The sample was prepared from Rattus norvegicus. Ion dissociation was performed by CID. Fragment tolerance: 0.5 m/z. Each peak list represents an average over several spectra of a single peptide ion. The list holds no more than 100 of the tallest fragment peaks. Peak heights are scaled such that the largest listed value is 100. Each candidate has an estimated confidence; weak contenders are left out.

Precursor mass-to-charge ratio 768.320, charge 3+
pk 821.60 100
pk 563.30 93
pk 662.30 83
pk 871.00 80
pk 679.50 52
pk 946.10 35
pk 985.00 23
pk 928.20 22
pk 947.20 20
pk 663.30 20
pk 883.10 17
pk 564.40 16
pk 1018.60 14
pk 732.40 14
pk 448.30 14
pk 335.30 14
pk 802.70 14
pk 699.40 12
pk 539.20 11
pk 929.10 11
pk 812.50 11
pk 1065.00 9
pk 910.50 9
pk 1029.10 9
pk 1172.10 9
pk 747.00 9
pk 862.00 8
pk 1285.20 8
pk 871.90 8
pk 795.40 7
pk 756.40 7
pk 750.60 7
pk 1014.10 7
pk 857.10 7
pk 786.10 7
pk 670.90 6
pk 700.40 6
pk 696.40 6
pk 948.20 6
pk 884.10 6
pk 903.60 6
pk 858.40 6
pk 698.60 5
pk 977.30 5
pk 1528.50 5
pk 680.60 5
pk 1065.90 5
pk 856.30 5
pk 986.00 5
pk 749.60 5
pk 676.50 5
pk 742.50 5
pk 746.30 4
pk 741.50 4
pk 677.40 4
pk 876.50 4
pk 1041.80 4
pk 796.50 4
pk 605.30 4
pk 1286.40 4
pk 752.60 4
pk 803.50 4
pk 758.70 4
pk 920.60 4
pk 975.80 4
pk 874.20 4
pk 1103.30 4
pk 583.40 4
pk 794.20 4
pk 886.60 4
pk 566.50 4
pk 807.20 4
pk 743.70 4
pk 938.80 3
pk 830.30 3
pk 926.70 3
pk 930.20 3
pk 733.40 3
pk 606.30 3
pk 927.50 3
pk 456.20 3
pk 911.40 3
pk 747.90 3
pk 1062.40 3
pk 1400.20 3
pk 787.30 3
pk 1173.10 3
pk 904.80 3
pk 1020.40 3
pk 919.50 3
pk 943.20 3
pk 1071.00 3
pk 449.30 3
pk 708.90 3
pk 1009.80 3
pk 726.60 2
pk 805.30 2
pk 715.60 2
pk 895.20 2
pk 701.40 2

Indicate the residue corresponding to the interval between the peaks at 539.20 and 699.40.
The two peaks differ by 160.20; this matches cysteine (C) with carbamidomethylation, residue mass 160.03.

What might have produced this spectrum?
- DMYEC(+57.02)SC(+57.02)PELDQLVDIC(+57.02)R	confident

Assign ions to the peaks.
335.30 y2, 448.30 y3, 563.30 y4, 662.30 y5, 903.60 y7, 1018.60 y8, 566.50 y9 2+, 679.50 y11 2+, 802.70 y13 2+, 883.10 y14 2+, 1029.10 y16 2+, 539.20 b4, 699.40 b5, 946.10 b7, 1528.50 b12, 821.60 b13 2+, 871.00 b14 2+, 985.00 b16 2+, 1065.00 b17 2+, 812.50 b13-H2O 2+, 862.00 b14-H2O 2+, 928.20 b7-H2O or b15 2+, 449.30 y3 M+1, 564.40 y4 M+1, 663.30 y5 M+1, 700.40 b5 M+1, 947.20 b7 M+1

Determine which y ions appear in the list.
y2, y3, y4, y5, y7, y8, y9, y11, y13, y14 and y16.